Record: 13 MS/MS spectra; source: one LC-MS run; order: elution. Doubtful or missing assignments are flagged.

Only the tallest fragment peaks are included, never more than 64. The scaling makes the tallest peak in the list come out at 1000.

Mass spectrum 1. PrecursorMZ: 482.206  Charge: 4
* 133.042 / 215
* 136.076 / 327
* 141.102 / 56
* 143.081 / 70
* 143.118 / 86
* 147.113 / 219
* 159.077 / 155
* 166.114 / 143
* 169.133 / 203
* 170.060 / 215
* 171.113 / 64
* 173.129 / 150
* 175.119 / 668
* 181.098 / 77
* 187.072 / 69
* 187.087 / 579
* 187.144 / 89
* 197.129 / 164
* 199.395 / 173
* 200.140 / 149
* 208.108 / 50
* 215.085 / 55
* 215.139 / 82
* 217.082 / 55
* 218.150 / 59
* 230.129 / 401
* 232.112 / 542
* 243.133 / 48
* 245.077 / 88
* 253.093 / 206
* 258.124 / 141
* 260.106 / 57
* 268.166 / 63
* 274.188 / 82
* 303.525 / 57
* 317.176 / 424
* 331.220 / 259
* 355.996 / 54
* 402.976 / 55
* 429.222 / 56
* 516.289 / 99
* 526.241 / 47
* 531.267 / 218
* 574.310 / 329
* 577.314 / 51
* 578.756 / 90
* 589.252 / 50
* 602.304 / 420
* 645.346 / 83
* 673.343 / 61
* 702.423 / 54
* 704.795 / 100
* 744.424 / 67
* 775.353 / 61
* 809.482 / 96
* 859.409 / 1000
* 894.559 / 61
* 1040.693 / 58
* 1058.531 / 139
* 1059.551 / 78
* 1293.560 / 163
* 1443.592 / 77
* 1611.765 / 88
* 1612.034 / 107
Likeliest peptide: AWC[+57.0215]VDHFGC[+57.0215]SVC[+57.0215]DRR selected as M+1
ID confidence: 0.90
Modified residues: carbamidomethylation on C3, carbamidomethylation on C9 and carbamidomethylation on C12 | Intensity explained: 23% | Neutral mass: 1924.795 Da (M+1 peak)
Labelled peaks: C(cam) immonium = 133.042; y(2)^2 = 166.114; y(1) = 175.119; a(2) = 230.129; b(2) = 258.124; y(2) = 331.220; y(3)-17 = 429.222; y(9)^2 = 578.756; y(4)-17 = 589.252; y(11)^2 = 704.795; y(6)-17 = 775.353; y(10) = 1293.560

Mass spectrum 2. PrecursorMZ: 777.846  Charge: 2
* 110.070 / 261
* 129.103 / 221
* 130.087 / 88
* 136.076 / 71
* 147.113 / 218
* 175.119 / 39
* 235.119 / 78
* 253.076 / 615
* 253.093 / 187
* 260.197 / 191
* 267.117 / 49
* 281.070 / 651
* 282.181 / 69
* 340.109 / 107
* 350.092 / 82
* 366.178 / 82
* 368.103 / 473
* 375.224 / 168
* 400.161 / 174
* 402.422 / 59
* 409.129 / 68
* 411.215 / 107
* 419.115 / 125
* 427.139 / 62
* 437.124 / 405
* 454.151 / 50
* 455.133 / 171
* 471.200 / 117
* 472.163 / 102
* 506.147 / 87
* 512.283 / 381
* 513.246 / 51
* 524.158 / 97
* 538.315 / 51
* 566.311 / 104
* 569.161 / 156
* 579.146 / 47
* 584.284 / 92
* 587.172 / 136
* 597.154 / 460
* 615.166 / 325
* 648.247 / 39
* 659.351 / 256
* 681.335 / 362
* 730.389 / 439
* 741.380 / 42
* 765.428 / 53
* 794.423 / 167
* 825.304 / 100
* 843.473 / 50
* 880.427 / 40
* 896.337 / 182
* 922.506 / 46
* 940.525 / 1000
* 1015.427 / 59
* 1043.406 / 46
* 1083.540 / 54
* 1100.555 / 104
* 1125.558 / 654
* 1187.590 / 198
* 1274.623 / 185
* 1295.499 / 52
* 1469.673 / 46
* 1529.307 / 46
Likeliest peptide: C[+39.9949]HSSC[+57.0215]PIAFHDLK
ID confidence: 0.75
Neutral mass: 1553.677 Da
Labelled peaks: H immonium = 110.070; y(1)-18 = 129.103; y(1)-17 = 130.087; y(1) = 147.113; a(2) = 253.076; internal HD = 253.093; y(2) = 260.197; b(2) = 281.070; internal PIA = 282.181; a(3) = 340.109; b(3)-18 = 350.092; internal HDL = 366.178; b(3) = 368.103; y(3) = 375.224; internal FHD = 400.161; a(4) = 427.139; b(4)-18 = 437.124; b(4) = 455.133; internal AFHD = 471.200; internal HSSC[+57.0215] = 472.163; y(4) = 512.283; internal FHDL = 513.246; internal PIAFH = 566.311; a(5) = 587.172; b(5)-18 = 597.154; b(5) = 615.166; b(11)^2 = 648.247; y(5) = 659.351; internal PIAFHD = 681.335; y(6) = 730.389; b(7) = 825.304; y(7) = 843.473; b(8) = 896.337; y(8) = 940.525; b(9) = 1043.406; y(9) = 1100.555; y(10) = 1187.590; y(11) = 1274.623; b(11) = 1295.499

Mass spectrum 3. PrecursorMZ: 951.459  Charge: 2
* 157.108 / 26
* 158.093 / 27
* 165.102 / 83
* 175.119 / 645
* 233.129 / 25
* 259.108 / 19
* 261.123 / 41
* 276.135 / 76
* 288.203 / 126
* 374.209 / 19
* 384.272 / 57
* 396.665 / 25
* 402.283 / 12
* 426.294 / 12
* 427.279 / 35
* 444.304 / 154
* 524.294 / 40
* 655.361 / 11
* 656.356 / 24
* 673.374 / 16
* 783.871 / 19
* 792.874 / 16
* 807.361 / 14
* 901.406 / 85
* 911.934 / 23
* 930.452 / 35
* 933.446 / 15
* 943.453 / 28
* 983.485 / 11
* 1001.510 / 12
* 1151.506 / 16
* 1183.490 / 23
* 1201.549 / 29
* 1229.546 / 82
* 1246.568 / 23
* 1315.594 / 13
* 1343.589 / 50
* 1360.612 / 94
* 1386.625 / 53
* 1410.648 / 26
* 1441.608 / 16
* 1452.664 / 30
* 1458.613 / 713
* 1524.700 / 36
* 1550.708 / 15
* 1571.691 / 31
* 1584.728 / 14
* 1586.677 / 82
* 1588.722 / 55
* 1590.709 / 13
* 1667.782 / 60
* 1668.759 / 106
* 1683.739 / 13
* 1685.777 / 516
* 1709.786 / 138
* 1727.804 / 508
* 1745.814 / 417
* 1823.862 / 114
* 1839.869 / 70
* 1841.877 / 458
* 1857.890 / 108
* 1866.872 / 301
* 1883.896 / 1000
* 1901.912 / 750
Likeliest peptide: FQPYLTEAQENDLRR with a sodium ion in place of a proton (+21.982 Da) (unlocalised)
ID confidence: 0.90
Neutral mass: 1900.903 Da
Labelled peaks: y(1)-18 = 157.108; y(1)-17 = 158.093; y(1) = 175.119; b(2)-17 = 259.108; b(2) = 276.135; internal PYL = 374.209; y(3)-18 = 426.294; y(3)-17 = 427.279; y(3) = 444.304; y(5)-18 = 655.361; y(5) = 673.374; b(7) = 901.406; y(8) = 1001.510; a(10) = 1201.549; b(10) = 1229.546; a(11) = 1315.594; b(11) = 1343.589; b(12) = 1458.613; b(13) = 1571.691; b(14)-18 = 1709.786; b(14) = 1727.804; prec = 1901.912

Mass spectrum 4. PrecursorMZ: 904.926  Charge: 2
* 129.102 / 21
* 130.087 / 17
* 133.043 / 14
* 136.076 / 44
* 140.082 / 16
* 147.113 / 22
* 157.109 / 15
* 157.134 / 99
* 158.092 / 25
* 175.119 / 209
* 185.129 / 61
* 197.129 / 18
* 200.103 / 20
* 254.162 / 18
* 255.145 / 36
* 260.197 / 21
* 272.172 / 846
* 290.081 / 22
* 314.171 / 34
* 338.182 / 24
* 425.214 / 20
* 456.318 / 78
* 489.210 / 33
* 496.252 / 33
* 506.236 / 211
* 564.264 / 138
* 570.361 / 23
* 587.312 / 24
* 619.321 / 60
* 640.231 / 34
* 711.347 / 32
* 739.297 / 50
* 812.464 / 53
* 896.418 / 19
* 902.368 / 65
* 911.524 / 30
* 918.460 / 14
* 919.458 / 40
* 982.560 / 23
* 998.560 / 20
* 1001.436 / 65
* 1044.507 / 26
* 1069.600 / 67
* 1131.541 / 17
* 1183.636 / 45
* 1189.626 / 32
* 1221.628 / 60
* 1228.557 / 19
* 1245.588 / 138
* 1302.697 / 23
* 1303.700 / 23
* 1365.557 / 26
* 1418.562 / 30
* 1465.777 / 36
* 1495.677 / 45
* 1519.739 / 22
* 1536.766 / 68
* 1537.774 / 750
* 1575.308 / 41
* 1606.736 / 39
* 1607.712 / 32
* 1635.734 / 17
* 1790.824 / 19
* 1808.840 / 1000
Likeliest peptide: AIEIDNSGYISQASYR plus a sodium ion in place of a proton (+21.982 Da), site not determined
ID confidence: 0.90
Neutral mass: 1807.837 Da
Labelled peaks: Y immonium = 136.076; y(1)-18 = 157.109; a(2) = 157.134; y(1)-17 = 158.092; y(1) = 175.119; b(2) = 185.129; b(3) = 314.171; y(2) = 338.182; y(3) = 425.214; y(4) = 496.252; b(5) = 564.264; y(6) = 711.347; prec-17^2 = 896.418; y(9) = 1044.507; y(10) = 1131.541; y(11)-17 = 1228.557; y(11) = 1245.588; y(12)-17 = 1365.557; y(13) = 1495.677; prec = 1808.840

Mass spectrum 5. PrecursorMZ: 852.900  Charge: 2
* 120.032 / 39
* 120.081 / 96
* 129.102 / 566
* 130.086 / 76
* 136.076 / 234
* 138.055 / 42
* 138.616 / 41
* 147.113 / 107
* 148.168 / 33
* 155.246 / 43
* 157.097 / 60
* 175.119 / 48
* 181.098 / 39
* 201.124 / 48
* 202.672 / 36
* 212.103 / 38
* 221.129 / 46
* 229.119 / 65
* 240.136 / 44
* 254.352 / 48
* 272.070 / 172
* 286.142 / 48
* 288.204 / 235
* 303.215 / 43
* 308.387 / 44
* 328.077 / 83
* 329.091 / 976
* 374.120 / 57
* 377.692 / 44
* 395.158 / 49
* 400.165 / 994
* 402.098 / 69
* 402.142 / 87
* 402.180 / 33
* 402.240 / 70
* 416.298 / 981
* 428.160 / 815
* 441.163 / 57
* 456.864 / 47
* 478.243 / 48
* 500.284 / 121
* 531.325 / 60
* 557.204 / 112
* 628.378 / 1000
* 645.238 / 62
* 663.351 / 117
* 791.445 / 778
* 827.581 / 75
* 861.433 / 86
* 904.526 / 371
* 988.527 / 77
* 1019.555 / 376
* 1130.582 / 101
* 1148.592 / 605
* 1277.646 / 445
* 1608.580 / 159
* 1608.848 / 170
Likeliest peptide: C[+57.0215]Q[-17.0265]GVEEDIYPDLRK
ID confidence: 0.75
Neutral mass: 1703.785 Da
Labelled peaks: y(1)-18 = 129.102; y(1)-17 = 130.086; Y immonium = 136.076; y(1) = 147.113; internal GV = 157.097; internal VE-28 = 201.124; internal VE = 229.119; b(2) = 272.070; internal GVE = 286.142; y(2) = 303.215; b(3) = 329.091; internal EED = 374.120; a(4) = 400.165; y(3) = 416.298; b(4) = 428.160; y(4) = 531.325; b(5) = 557.204; y(5) = 628.378; y(6) = 791.445; y(7) = 904.526; y(8) = 1019.555; y(9)-18 = 1130.582; y(9) = 1148.592; y(10) = 1277.646

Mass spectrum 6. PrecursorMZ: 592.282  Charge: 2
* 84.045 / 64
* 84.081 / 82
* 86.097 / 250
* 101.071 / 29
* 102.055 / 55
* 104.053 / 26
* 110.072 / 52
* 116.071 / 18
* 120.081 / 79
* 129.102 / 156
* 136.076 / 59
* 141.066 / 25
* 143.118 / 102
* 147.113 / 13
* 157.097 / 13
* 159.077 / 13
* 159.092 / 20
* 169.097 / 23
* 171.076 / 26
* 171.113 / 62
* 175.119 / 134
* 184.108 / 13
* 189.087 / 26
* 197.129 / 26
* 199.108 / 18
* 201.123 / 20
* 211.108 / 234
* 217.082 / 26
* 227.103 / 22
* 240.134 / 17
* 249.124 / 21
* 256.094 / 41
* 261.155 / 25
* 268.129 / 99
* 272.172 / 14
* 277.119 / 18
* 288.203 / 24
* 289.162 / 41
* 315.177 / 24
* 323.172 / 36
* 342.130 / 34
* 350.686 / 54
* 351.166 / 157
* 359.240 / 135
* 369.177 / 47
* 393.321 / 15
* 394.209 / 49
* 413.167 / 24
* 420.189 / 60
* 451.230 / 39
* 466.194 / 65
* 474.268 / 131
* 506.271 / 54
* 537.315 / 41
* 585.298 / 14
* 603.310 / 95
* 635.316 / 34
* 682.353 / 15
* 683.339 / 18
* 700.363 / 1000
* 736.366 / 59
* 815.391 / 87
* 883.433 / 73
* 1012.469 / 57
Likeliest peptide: LN[-17.0265]GTDPEDALR
ID confidence: 0.75
Neutral mass: 1182.549 Da
Labelled peaks: E-18 immonium = 84.045; L/I immonium = 86.097; E immonium = 102.055; internal GT-18 = 141.066; internal GT = 159.077; y(1) = 175.119; internal TD-28 = 189.087; internal PE-28 = 199.108; b(2) = 211.108; internal TD = 217.082; internal PE = 227.103; a(3) = 240.134; internal N[-17.0265]GT = 256.094; b(3) = 268.129; y(2) = 288.203; internal DPE = 342.130; y(6)^2 = 350.686; b(4)-18 = 351.166; y(3) = 359.240; b(4) = 369.177; internal PEDA = 413.167; b(5)-18 = 466.194; y(4) = 474.268; y(5)-18 = 585.298; y(5) = 603.310; y(6)-18 = 682.353; y(6)-17 = 683.339; y(6) = 700.363; y(7) = 815.391

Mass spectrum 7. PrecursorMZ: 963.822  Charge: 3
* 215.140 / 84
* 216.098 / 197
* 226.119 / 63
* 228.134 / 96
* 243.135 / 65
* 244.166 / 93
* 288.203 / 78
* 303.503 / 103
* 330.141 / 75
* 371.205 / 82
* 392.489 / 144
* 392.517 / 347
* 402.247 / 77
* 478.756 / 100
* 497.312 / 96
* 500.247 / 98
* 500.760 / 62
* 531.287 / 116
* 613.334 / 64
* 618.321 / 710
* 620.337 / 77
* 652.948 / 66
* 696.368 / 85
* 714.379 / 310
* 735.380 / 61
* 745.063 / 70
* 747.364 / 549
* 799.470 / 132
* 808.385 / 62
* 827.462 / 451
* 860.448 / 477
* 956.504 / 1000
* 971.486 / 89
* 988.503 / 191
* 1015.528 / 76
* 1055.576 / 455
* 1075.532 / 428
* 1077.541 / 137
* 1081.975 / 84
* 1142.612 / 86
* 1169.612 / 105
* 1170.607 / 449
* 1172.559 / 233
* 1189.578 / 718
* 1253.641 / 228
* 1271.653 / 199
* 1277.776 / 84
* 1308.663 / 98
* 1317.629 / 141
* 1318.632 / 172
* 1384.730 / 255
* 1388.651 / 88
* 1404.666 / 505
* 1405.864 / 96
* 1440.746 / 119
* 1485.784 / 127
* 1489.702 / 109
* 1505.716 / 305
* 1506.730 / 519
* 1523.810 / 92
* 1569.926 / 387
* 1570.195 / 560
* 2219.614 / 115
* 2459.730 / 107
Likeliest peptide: RVDELTIEVN[+0.9840]TLTSQNSQLESENLR
ID confidence: 0.99
Modified residues: deamidation on N10 | Intensity explained: 74% | Neutral mass: 2888.444 Da
Labelled peaks: internal LT = 215.140; internal SQ = 216.098; internal NL = 228.134; internal EL = 243.135; y(2) = 288.203; internal SQN = 330.141; b(3) = 371.205; y(3) = 402.247; b(8)^2 = 478.756; b(4) = 500.247; y(4) = 531.287; b(5) = 613.334; y(5) = 618.321; b(6)-18 = 696.368; b(6) = 714.379; y(6) = 747.364; a(7) = 799.470; b(7) = 827.462; y(7) = 860.448; b(8) = 956.504; y(8)-17 = 971.486; y(8) = 988.503; b(9) = 1055.576; y(9) = 1075.532; a(10) = 1142.612; b(10) = 1170.607; y(10)-17 = 1172.559; y(10) = 1189.578; b(11)-18 = 1253.641; b(11) = 1271.653; y(11) = 1317.629; y(11) isotope = 1318.632; b(12) = 1384.730; y(12) = 1404.666; b(13) = 1485.784; y(13) = 1505.716; y(13) isotope = 1506.730

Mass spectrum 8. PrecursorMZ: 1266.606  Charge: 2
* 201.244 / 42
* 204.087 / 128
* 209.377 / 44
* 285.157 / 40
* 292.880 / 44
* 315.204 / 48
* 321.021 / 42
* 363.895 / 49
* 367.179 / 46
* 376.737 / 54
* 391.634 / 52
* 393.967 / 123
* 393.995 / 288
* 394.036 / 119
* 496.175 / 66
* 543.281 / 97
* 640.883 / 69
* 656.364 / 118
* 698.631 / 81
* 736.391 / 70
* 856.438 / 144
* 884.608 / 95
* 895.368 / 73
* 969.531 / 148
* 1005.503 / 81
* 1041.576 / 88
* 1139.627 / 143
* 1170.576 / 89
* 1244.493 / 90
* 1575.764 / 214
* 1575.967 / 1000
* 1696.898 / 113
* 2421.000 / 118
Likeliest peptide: N[+0.9840]GKIEIEAIAVQEESGSQGNESLE
ID confidence: 0.55
Neutral mass: 2531.197 Da
Labelled peaks: b(5) = 543.281; b(6) = 656.364; b(8) = 856.438; b(9) = 969.531; b(11) = 1139.627

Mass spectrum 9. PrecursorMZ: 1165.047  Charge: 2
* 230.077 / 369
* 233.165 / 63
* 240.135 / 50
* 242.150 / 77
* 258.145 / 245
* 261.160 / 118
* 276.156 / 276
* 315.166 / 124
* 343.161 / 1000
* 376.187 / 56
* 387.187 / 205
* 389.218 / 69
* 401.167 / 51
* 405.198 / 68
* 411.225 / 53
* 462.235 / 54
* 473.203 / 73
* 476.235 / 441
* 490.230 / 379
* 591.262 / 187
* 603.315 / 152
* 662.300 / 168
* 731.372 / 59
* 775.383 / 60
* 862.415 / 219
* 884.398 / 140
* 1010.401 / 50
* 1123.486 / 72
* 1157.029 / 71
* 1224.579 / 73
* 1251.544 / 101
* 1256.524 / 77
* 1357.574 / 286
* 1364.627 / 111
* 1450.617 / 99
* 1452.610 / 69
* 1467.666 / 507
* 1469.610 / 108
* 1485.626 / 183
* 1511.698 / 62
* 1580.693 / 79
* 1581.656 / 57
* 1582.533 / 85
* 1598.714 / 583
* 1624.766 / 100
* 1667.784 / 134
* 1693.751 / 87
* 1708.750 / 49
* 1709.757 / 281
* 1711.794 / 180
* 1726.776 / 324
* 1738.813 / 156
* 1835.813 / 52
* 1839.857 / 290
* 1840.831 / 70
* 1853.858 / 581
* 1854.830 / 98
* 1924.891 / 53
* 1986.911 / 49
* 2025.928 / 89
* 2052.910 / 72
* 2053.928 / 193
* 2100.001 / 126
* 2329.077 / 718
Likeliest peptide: NDLFLQLQTEQDSLADAEEK and a sodium ion in place of a proton (+21.982 Da), position not fixed by the fragments
ID confidence: 0.90
Neutral mass: 2328.079 Da
Labelled peaks: b(2) = 230.077; internal LF-28 = 233.165; internal LQ = 242.150; y(2)-18 = 258.145; internal LF = 261.160; y(2) = 276.156; a(3) = 315.166; b(3) = 343.161; internal DLF = 376.187; y(3)-18 = 387.187; internal FLQ = 389.218; y(3) = 405.198; a(4) = 462.235; b(4)-17 = 473.203; y(4) = 476.235; b(4) = 490.230; y(5) = 591.262; b(5) = 603.315; y(6) = 662.300; b(6) = 731.372; y(7) = 775.383; y(8) = 862.415; y(11) = 1256.524; y(12) = 1357.574; b(12) = 1467.666; y(13) = 1485.626; y(14)-18 = 1580.693; y(14) = 1598.714; b(14) = 1667.784; y(15)-18 = 1708.750; y(15)-17 = 1709.757; y(15) = 1726.776; b(15) = 1738.813; y(16) = 1839.857; b(16) = 1853.858; b(17) = 1924.891; y(17) = 1986.911; a(18) = 2025.928; b(18) = 2053.928; y(18) = 2100.001; prec = 2329.077

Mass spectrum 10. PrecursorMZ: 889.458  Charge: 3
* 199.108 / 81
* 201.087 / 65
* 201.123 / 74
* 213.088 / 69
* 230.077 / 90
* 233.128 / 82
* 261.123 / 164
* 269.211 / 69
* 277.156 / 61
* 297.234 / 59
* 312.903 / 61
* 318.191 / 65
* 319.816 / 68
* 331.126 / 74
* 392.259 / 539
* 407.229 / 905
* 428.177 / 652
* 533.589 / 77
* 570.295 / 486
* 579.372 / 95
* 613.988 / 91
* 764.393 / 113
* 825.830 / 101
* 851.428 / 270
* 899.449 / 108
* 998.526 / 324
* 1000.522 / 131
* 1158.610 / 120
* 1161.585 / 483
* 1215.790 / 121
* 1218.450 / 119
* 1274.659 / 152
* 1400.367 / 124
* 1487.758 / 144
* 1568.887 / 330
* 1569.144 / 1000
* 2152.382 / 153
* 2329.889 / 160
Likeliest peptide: SPHDLTLSPTNDIIYVSEIYPYK selected as M+1
ID confidence: 0.85
Modified residues: none | Intensity explained: 47% | Neutral mass: 2665.352 Da (M+1 peak)
Labelled peaks: internal TND = 331.126; y(3) = 407.229; internal PTND = 428.177; y(4) = 570.295; b(7) = 764.393; b(8) = 851.428; y(7) = 899.449; y(8) = 998.526; y(9) = 1161.585; y(10) = 1274.659; b(14)-17 = 1487.758

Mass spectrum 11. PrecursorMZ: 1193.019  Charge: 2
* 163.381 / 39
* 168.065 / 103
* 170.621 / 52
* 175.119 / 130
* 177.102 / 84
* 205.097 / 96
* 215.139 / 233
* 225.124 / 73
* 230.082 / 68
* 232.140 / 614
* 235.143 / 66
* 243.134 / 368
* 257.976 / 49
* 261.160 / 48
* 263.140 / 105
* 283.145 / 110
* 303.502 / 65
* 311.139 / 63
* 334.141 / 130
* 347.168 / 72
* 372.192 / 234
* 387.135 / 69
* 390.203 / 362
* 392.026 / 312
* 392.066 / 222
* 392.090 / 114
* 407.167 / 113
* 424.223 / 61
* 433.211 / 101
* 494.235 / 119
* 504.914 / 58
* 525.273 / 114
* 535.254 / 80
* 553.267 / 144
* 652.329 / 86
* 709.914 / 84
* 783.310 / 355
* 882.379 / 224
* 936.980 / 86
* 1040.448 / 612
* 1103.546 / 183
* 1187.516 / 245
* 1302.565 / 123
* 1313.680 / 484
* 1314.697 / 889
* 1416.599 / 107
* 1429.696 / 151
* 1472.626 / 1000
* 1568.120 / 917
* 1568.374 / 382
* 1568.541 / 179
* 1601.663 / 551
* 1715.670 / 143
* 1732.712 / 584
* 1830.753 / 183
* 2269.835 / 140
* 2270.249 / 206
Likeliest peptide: ELFYVMEGNNFGTVC[+57.0215]EFDGR selected as M+1
ID confidence: 0.99
Modified residues: carbamidomethylation on C15 | Intensity explained: 55% | Neutral mass: 2384.023 Da (M+1 peak)
Labelled peaks: y(1) = 175.119; internal FG-28 = 177.102; internal FG = 205.097; a(2) = 215.139; b(2)-18 = 225.124; y(2) = 232.140; internal YV-28 = 235.143; b(2) = 243.134; internal LF = 261.160; internal YV = 263.140; internal FY-28 = 283.145; internal FY = 311.139; y(3) = 347.168; b(3)-18 = 372.192; b(3) = 390.203; internal LFY = 424.223; y(4) = 494.235; a(4) = 525.273; b(4)-18 = 535.254; b(4) = 553.267; b(5) = 652.329; y(6) = 783.310; y(7) = 882.379; y(9) = 1040.448; y(10) = 1187.516; y(13) = 1472.626; y(14) = 1601.663; y(15)-17 = 1715.670; y(15) = 1732.712

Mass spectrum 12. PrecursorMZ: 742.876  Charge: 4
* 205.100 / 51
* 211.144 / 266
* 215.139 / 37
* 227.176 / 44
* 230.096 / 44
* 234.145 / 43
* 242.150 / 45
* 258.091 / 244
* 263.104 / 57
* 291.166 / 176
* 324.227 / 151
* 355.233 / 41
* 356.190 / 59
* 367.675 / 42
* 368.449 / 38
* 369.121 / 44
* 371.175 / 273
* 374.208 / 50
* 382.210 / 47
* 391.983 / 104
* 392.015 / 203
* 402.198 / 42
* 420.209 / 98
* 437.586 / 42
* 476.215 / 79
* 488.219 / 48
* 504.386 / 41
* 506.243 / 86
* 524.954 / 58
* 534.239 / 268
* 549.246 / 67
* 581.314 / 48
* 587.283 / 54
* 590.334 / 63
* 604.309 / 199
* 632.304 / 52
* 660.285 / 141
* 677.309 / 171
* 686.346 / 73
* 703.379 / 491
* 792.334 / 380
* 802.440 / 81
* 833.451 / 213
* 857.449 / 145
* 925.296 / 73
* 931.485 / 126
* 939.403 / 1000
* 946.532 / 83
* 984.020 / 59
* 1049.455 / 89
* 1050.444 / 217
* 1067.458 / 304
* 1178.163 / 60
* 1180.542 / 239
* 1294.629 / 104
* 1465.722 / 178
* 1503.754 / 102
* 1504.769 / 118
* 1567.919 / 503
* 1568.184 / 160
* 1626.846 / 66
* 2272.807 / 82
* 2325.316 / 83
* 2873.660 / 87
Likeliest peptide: VKDFNVVEPC[+57.0215]LYPIIIQFDQEEGSK selected as M+1
ID confidence: 0.99
Modified residues: carbamidomethylation on C10 | Intensity explained: 66% | Neutral mass: 2967.475 Da (M+1 peak)
Labelled peaks: b(2)-17 = 211.144; internal II = 227.176; internal PC[+57.0215]-28 = 230.096; y(2) = 234.145; internal IQ = 242.150; internal PC[+57.0215] = 258.091; internal DF = 263.104; y(3) = 291.166; internal PII = 324.227; internal IIQ = 355.233; internal PC[+57.0215]L = 371.175; internal LYP = 374.208; y(4)-18 = 402.198; y(4) = 420.209; internal DFNV = 476.215; y(9)^2 = 534.239; y(5) = 549.246; b(5)-17 = 587.283; b(5) = 604.309; y(6)-17 = 660.285; y(6) = 677.309; b(6)-17 = 686.346; b(6) = 703.379; y(7) = 792.334; b(7) = 802.440; b(8) = 931.485; y(8) = 939.403; y(9)-18 = 1049.455; y(9)-17 = 1050.444; y(9) = 1067.458; y(10) = 1180.542; y(13) = 1503.754; y(13) isotope = 1504.769

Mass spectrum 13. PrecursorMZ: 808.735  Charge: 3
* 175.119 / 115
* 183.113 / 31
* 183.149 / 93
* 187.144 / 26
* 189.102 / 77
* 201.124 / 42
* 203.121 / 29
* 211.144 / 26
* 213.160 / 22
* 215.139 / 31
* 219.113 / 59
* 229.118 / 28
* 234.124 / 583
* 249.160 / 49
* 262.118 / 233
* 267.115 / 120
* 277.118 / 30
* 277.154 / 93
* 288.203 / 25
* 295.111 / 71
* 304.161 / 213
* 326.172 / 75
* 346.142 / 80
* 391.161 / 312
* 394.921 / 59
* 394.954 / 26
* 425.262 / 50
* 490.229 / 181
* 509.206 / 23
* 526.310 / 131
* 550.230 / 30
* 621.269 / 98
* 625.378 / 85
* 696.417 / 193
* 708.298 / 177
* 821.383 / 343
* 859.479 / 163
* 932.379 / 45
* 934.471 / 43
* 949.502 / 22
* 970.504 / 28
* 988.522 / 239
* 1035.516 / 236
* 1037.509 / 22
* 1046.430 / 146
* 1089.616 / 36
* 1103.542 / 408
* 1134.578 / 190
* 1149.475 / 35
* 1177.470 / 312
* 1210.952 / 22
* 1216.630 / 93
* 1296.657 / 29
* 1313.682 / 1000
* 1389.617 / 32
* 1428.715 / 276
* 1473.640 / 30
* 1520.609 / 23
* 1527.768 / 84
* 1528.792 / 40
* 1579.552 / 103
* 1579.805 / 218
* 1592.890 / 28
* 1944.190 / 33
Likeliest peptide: [+57.0215]-GFEVLYMVDPIDEYAVTHLR
ID confidence: 0.70
Neutral mass: 2423.183 Da
Labelled peaks: y(1) = 175.119; internal VT-18 = 183.113; internal PI-28 = 183.149; internal VT = 201.124; internal PI = 211.144; internal VL = 213.160; internal EV = 229.118; a(2) = 234.124; internal LY-28 = 249.160; b(2) = 262.118; internal YM-28 = 267.115; internal FE = 277.118; internal LY = 277.154; y(2) = 288.203; internal YM = 295.111; internal DPI = 326.172; internal MVD = 346.142; b(3) = 391.161; y(3) = 425.262; b(4) = 490.229; internal YMVD = 509.206; y(4) = 526.310; y(5) = 625.378; y(6) = 696.417; y(7) = 859.479; y(8)-18 = 970.504; y(8) = 988.522; y(9) = 1103.542; y(10) = 1216.630; y(11)-17 = 1296.657; y(11) = 1313.682; y(12) = 1428.715; y(13) = 1527.768

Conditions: Sample source (organism): Schistosoma mansoni. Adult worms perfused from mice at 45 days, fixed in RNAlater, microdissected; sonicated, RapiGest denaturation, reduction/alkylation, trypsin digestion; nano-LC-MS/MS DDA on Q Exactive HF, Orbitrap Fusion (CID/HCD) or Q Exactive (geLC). Experimental condition: material: esophageal fragment; time: adult, 45 days after mouse infection. The digest was prepared with trypsin.